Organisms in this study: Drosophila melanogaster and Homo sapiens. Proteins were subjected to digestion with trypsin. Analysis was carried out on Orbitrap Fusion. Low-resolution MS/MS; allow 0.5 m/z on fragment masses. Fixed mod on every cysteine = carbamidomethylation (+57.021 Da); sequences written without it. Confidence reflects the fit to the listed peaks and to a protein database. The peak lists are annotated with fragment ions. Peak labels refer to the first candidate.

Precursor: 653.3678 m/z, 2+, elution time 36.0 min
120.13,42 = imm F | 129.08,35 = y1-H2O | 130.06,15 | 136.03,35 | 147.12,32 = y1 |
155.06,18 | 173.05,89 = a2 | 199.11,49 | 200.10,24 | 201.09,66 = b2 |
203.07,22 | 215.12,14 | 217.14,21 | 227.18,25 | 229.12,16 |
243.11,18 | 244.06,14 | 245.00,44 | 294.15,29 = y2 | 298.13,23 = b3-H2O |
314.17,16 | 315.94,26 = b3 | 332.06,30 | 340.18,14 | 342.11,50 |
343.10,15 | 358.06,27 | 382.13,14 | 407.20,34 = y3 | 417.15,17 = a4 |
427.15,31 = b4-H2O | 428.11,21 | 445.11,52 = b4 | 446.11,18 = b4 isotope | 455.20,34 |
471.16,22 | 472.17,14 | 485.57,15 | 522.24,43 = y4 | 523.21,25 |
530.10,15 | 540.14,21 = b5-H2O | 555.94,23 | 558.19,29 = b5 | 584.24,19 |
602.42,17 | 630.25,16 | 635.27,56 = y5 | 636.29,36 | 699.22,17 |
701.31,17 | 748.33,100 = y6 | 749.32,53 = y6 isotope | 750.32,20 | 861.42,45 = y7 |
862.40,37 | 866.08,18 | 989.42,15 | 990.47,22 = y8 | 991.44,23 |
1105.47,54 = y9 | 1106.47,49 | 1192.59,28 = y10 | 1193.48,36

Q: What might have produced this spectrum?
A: LSDEILLDIFK, 99%

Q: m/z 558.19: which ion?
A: At m/z 558.19: b5, corresponding to the first 5 residues (LSDEI), charge 1+.